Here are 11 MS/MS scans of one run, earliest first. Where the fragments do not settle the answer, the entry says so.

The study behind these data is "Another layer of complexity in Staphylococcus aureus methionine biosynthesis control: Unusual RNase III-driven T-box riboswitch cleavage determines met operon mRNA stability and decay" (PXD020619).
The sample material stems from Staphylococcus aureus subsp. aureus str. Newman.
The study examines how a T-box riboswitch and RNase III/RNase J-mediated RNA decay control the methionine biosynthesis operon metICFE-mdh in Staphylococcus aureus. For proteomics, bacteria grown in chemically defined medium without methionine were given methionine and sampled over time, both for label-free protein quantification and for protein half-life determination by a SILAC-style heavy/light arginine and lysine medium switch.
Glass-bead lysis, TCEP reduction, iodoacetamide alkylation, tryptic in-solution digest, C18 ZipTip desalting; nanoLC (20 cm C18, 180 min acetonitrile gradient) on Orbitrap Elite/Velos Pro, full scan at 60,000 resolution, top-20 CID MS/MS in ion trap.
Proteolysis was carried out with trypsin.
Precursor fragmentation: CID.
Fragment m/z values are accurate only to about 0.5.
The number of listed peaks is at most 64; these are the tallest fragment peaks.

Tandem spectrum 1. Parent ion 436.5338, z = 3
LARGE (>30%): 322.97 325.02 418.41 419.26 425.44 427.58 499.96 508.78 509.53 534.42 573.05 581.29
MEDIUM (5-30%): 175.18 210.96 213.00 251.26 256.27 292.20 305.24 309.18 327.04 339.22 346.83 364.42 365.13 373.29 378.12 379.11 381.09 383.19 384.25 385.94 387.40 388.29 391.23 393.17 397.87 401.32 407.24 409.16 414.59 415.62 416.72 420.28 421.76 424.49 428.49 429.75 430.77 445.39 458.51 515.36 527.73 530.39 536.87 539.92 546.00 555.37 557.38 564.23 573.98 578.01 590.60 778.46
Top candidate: YKTHDEN(+0.98)NSAK
Confidence: 0.90
Lower-ranked matches: YKTHDENN(+0.98)SAK [0.10]
Localization is not certain.
Peaks accounted for for the leading candidate: 292.20 b2+; 305.24 y3+; 364.42 b9+++; 393.17 b3+; 419.26 y4+; 420.28 y4+ iso1; 430.77 precursor-H2O+++; 445.39 b7++; 458.51 y8++; 508.78 y9++; 530.39 b4+; 534.42 y5+; 546.00 b9++; 573.05 y10++; 581.29 b10++; 778.46 y7+

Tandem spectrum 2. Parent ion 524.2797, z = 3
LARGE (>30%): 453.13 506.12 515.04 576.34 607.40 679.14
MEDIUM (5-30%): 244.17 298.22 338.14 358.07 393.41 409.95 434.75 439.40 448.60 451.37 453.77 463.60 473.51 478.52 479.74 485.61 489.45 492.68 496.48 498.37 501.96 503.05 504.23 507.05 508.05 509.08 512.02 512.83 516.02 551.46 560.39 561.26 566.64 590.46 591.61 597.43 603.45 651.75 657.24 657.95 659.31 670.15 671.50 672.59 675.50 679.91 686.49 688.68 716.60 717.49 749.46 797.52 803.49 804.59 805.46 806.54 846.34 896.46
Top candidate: (+57.02)-DGQPVDKVVGFQPK
Confidence: 0.55
Lower-ranked matches: D(+57.02)GQPVDKVVGFQPK [0.05]; anything else [0.40]
Localization is not certain.
Peaks accounted for for the leading candidate: 244.17 y2+; 338.14 y6++; 358.07 b3+; 498.37 b9++; 576.34 y5+; 591.61 b11-H2O++; 607.40 y11++; 671.50 y12++; 675.50 y6+; 797.52 b7+; 896.46 b8+

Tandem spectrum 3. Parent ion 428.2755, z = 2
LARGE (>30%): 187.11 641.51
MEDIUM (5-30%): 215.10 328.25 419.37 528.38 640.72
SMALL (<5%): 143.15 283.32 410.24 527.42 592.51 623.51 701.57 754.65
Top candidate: TLLPLYK(+8.01)
Confidence: 0.99
Peaks accounted for: 187.11 a2+; 215.10 b2+; 328.25 b3+; 419.37 precursor-H2O++; 528.38 y4+; 641.51 y5+; 701.57 b6+

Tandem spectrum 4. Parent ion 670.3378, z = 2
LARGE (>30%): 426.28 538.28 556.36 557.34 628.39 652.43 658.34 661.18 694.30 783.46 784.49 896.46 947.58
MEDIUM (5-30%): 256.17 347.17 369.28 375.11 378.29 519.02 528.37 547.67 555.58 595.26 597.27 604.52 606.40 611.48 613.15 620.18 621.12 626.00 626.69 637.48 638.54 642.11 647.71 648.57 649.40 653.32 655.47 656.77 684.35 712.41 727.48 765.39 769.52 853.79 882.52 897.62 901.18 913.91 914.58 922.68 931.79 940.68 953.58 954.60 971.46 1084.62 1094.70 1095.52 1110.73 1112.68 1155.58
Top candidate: GATYYGVAMGLAR(+10.01)
Confidence: 0.99
Peaks accounted for: 256.17 y2+; 369.28 y3+; 426.28 y4+; 528.37 a5+; 538.28 b5-H2O+; 556.36 b5+; 557.34 y5+; 595.26 b6-H2O+; 606.40 y11++; 628.39 y6+; 642.11 y12++; 661.18 precursor-H2O++; 684.35 a7+; 694.30 b7-H2O+; 712.41 b7+; 727.48 y7+; 765.39 b8-H2O+; 783.46 b8+; 784.49 y8+; 896.46 b9-H2O+; 897.62 b9-H2O+ iso1; 914.58 b9+; 947.58 y9+; 953.58 b10-H2O+; 971.46 b10+; 1084.62 b11+; 1110.73 y10+; 1155.58 b12+

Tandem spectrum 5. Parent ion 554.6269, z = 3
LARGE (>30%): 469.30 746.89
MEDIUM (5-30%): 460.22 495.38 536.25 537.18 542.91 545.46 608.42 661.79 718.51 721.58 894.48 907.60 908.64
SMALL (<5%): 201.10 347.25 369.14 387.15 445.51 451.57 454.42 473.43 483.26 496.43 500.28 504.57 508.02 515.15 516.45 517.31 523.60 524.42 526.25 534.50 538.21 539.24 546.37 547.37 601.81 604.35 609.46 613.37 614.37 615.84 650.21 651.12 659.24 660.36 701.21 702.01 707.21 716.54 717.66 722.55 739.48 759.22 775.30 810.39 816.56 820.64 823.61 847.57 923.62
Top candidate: FNGILATEGAEVLEAK
Confidence: 0.35
Lower-ranked matches: anything else [0.65]
Peaks accounted for: 347.25 y3+; 460.22 y4+; 545.46 b5+; 546.37 b5+ iso1; 816.56 y8+

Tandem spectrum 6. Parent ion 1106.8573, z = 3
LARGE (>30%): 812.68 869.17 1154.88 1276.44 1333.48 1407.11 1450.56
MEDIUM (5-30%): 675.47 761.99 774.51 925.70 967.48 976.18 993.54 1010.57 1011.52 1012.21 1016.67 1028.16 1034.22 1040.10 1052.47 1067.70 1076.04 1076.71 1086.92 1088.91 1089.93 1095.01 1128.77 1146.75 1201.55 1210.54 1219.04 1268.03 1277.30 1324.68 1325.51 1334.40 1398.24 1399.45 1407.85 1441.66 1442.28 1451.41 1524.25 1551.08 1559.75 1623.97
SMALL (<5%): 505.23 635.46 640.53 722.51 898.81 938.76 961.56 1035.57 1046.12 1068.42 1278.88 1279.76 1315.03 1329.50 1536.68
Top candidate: LSAFSFNDQTGQ(+0.98)ATLITNEDENFVKDEQR
Confidence: 0.70
Lower-ranked matches: LSAFSFNDQTGQATLITN(+0.98)EDENFVKDEQR [0.15]; anything else [0.15]
Localization is not certain.
Peaks accounted for for the leading candidate: 635.46 b6-H2O+; 675.47 y5+; 761.99 y12++; 774.51 y6+; 812.68 y13++; 869.17 y14++; 925.70 y15++; 976.18 y16++; 993.54 b9-NH3+; 1010.57 b9+; 1011.52 y17++ or b19-H2O++; 1016.67 y26+++; 1035.57 y8+; 1040.10 y27+++; 1076.04 y18++; 1154.88 y20++; 1210.54 y21-NH3++ or y21-H2O++; 1219.04 y21++; 1268.03 y22-NH3++ or y22-H2O++; 1276.44 y22++; 1324.68 y23-H2O++; 1333.48 y23++; 1398.24 y24-H2O++; 1407.11 y24++; 1441.66 y25-H2O++ or a14+; 1450.56 y25++; 1524.25 y26++; 1559.75 y27++

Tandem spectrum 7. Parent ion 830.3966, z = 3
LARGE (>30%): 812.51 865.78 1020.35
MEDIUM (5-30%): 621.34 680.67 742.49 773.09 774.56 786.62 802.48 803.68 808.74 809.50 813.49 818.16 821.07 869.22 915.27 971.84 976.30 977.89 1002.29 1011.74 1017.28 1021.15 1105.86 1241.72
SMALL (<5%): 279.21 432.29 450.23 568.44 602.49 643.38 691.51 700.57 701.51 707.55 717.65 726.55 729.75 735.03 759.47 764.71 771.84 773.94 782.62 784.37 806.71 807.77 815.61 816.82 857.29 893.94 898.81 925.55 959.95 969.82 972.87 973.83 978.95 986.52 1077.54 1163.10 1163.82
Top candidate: YDGNPLVN(+0.98)AMC(+57.02)VGVINHDMIQK
Confidence: 0.40
Lower-ranked matches: YDGNPLVNAMC(+57.02)VGVIN(+0.98)HDMIQK [0.35]; YDGNPLVNAMC(+57.02)VGVINHDMIQK with an M+1 precursor [0.10]; YDGNPLVNAMC(+57.02)VGVINHDMIQ(+0.98)K [0.10]
Peaks accounted for for the leading candidate: 279.21 b2+; 450.23 b4+; 680.67 y18+++; 707.55 y12++; 759.47 b7+; 773.09 y13++; 808.74 y14++; 865.78 y15++; 915.27 y16++; 971.84 y17++; 1020.35 y18++; 1077.54 y19++; 1105.86 y20++

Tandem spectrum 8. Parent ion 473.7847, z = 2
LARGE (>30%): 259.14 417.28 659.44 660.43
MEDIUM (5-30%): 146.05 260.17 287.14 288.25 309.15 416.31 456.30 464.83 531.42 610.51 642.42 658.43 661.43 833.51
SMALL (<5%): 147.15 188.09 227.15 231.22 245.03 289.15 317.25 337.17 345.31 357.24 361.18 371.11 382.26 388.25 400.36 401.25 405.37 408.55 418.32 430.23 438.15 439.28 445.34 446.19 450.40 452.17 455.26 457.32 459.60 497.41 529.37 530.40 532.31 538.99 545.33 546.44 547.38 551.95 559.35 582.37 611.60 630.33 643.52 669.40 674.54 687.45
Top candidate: no peptide assigned

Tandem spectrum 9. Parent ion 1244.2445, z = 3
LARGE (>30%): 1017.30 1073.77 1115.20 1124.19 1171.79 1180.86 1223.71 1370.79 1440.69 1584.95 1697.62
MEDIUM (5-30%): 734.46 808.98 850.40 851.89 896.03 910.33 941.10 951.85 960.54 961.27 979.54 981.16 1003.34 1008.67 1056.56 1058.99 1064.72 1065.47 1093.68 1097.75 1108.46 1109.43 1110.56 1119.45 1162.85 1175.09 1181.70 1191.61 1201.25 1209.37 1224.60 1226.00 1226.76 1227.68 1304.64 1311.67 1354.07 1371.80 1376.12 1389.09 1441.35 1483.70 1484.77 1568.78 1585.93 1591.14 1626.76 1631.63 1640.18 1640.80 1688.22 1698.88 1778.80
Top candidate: TEHNHDSQLEINNEEELLTLFDEEGNEVLYR with an M+1 precursor
Confidence: 0.90
Peaks accounted for: 734.46 b6+; 850.40 y7+; 896.03 b15++; 960.54 b16++; 979.54 y8+; 1017.30 b17++; 1064.72 b18-H2O++; 1073.77 b18++; 1108.46 y9+; 1109.43 y9+ iso1; 1115.20 b19-H2O++; 1124.19 b19++; 1171.79 b20-H2O++; 1180.86 b20++; 1191.61 b10+; 1223.71 y10+; 1224.60 y10+ iso1; 1304.64 b11+; 1311.67 b22++; 1370.79 y11+; 1371.80 y11+ iso1; 1376.12 b23++; 1440.69 b24++; 1483.70 y12+; 1484.77 y12+ iso1; 1584.95 y13+; 1585.93 y13+ iso1; 1591.14 b27++; 1640.18 b28++; 1697.62 y14+; 1778.80 b30++

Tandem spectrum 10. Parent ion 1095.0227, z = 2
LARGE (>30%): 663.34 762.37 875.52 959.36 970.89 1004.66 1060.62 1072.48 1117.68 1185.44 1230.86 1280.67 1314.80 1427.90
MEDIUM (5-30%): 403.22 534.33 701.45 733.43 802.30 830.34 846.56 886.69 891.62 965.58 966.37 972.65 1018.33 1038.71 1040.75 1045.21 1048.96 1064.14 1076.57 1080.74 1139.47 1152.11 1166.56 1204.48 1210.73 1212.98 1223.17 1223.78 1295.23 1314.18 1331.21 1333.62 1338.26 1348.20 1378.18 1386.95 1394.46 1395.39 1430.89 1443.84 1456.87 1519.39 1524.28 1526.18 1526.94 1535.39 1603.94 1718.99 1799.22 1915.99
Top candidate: (+26.02)-VDMVDDEELLELVEMEVR
Confidence: 0.90
Peaks accounted for: 403.22 y3+; 534.33 y4+; 663.34 y5+; 701.45 b6+; 762.37 y6+; 802.30 a7+ or y13++; 830.34 b7+; 875.52 y7+; 959.36 b8+; 1004.66 y8+; 1072.48 b9+; 1117.68 y9+; 1185.44 b10+; 1230.86 y10+; 1314.80 b11+; 1427.90 b12+; 1526.94 b13+; 1603.94 y13+; 1718.99 y14+; 1915.99 b16+

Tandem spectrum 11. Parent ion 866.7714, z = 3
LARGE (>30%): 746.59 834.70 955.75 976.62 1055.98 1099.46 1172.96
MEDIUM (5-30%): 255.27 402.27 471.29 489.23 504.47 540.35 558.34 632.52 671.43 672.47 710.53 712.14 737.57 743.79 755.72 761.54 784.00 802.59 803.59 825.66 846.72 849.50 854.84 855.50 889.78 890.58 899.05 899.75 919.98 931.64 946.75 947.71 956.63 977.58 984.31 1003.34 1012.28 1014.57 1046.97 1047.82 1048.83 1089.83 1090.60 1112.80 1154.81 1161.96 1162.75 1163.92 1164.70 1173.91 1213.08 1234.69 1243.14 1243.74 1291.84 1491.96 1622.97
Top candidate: (+26.02)-IDFSSILETFKDSLSQEQEVTR
Confidence: 0.80
Lower-ranked matches: anything else [0.20]
Peaks accounted for: 255.27 b2+; 402.27 b3+; 471.29 b4-H2O+; 504.47 y4+; 558.34 b5-H2O+; 632.52 y5+; 671.43 b6-H2O+; 672.47 b6-H2O+ iso1; 710.53 y12++; 712.14 b12++; 746.59 b13-H2O++; 755.72 b13++; 761.54 y6+; 784.00 y13++; 802.59 b7+; 825.66 y14-H2O++; 834.70 y14++; 846.72 b15-H2O++; 855.50 b15++; 899.05 y15++; 931.64 b8+; 946.75 y16-H2O++; 955.75 y16++; 976.62 y8+; 977.58 y8+ iso1; 984.31 b17++; 1003.34 y17-H2O++; 1012.28 y17++; 1014.57 b9-H2O+; 1055.98 y18++; 1089.83 y9+; 1099.46 y19++; 1112.80 b19++; 1163.92 y20-H2O++; 1172.96 y20++; 1213.08 b21++; 1291.84 y11+; 1491.96 b13-H2O+; 1622.97 b14+